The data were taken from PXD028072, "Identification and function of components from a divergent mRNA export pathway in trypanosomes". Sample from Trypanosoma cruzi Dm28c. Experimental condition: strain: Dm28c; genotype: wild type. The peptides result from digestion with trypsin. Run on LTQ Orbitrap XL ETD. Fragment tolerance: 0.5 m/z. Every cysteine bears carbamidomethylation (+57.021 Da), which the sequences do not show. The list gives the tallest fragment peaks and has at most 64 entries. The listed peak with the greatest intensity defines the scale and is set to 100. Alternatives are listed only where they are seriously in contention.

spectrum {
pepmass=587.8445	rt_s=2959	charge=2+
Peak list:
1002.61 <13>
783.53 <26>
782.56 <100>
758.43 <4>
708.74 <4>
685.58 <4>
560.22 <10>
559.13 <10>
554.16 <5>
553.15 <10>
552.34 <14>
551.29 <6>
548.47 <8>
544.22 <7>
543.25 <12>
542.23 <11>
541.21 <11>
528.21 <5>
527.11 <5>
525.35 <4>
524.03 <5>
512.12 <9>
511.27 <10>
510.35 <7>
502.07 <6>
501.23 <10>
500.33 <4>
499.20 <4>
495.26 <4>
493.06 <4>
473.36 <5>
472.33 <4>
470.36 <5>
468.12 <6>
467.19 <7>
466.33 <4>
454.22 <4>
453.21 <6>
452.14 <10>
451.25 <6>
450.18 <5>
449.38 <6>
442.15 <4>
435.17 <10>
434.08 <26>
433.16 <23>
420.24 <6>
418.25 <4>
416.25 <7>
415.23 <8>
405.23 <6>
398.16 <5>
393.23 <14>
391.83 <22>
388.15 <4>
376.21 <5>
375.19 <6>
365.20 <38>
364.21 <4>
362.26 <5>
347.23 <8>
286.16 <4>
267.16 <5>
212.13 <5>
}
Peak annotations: y4 at 388.15 | y5 at 501.23 | y7 at 685.58 | y8 at 782.56 | y8++ at 391.83 | y10 at 1002.61 | y11++ at 552.34 | b4 at 393.23 | b3-H2O at 212.13 | b4-H2O at 375.19 | b5-H2O at 472.33 | a4 at 365.20 | y8 M+1 at 783.53
Shortlist: {"ATGYPLALVAAK": "99%"}
Modifications: none | Calculated monoisotopic mass: 1173.6758 Da | Explained intensity: 42% | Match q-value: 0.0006 | From protein: carbamoyl-phosphate synthase (ammonia) (TCDM_06187, V5DDF4)